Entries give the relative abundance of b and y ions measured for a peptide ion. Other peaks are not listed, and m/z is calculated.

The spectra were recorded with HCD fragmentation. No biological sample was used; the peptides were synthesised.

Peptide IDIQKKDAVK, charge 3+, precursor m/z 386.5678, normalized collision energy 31
```text
[147.1128, 0.48] [y1]
[229.1183, 0.21] [b2]
[246.1812, 0.07] [y2]
[317.2183, 0.13] [y3]
[344.7213, 0.02] [y6++]
[408.7505, 0.12] [y7++]
[432.2453, 0.12] [y4]
[465.2926, 0.32] [y8++]
[506.2953, 0.02] [b9++]
[522.8060, 1.00] [y9++]
[560.3402, 0.18] [y5]
[688.4352, 0.26] [y6]
[816.4938, 0.14] [y7]
```

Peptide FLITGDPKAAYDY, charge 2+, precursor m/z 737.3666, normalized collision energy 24
```text
[182.0812, 0.16] [y1]
[261.1598, 1.00] [b2]
[297.1081, 0.26] [y2]
[374.2438, 0.18] [b3]
[460.1714, 0.04] [y3]
[475.2915, 0.10] [b4]
[532.3130, 0.02] [b5]
[607.2904, 0.08] [y11++]
[646.8297, 0.05] [b12++]
[647.3399, 0.09] [b6]
[827.3934, 0.34] [y7]
[942.4203, 0.03] [y8]
[999.4418, 0.14] [y9]
[1014.5618, 0.05] [b10]
[1100.4895, 0.29] [y10]
[1177.6252, 0.07] [b11]
[1213.5735, 0.18] [y11]
[1292.6521, 0.05] [b12]
```

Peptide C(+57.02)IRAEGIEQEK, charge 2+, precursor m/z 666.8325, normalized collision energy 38
```text
[147.1128, 0.51] [y1]
[274.1220, 0.02] [b2]
[276.1554, 0.17] [y2]
[344.1658, 0.04] [b6++]
[404.2140, 0.03] [y3]
[430.2231, 0.09] [b3]
[465.2291, 0.09] [b8++]
[501.2602, 0.03] [b4]
[533.2566, 0.08] [y4]
[630.3028, 0.27] [b5]
[687.3243, 0.43] [b6]
[703.3621, 0.06] [y6]
[800.4083, 0.61] [b7]
[903.4418, 0.03] [y8]
[929.4509, 1.00] [b8]
[1057.5095, 0.32] [b9]
[1186.5521, 0.14] [b10]
```

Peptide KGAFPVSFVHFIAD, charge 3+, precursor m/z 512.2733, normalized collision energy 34
```text
[134.0448, 0.80] [y1]
[205.0819, 0.33] [y2]
[251.1446, 0.07] [b5++]
[344.1949, 0.03] [b7++]
[404.2292, 0.95] [b4]
[467.2633, 0.01] [b9++]
[501.2820, 0.32] [b5]
[535.7927, 1.00] [b10++]
[600.3504, 0.13] [b6]
[602.2933, 0.11] [y5]
[609.3269, 0.39] [b11++]
[665.8690, 0.08] [b12++]
[687.3824, 0.05] [b7]
[701.3875, 0.05] [b13++]
[834.4509, 0.06] [b8]
[848.4301, 0.02] [y7]
[933.5193, 0.27] [b9]
[935.4622, 0.08] [y8]
[1070.5781, 0.03] [b10]
```

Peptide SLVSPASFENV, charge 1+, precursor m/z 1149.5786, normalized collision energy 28
```text
[201.1234, 0.04] [b2]
[232.1292, 0.04] [y2]
[300.1918, 0.07] [b3]
[361.1718, 0.03] [y3]
[387.2238, 0.10] [b4]
[484.2766, 0.03] [b5]
[508.2402, 0.04] [y4]
[555.3137, 0.10] [b6]
[595.2722, 0.06] [y5]
[642.3457, 0.10] [b7]
[763.3621, 1.00] [y7]
[789.4141, 0.12] [b8]
[850.3941, 0.39] [y8]
[918.4567, 0.11] [b9]
[949.4625, 0.04] [y9]
[1032.4996, 0.06] [b10]
```

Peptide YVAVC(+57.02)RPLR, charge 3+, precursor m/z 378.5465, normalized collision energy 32
```text
[175.1190, 0.31] [y1]
[193.1315, 0.08] [y3++]
[263.1390, 0.04] [b2]
[271.1821, 0.03] [y4++]
[288.2030, 0.06] [y2]
[334.1761, 0.01] [b3]
[351.1974, 0.05] [y5++]
[385.2558, 0.36] [y3]
[400.7316, 0.10] [y6++]
[436.2502, 1.00] [y7++]
[485.7844, 0.43] [y8++]
[701.3875, 0.01] [y5]
```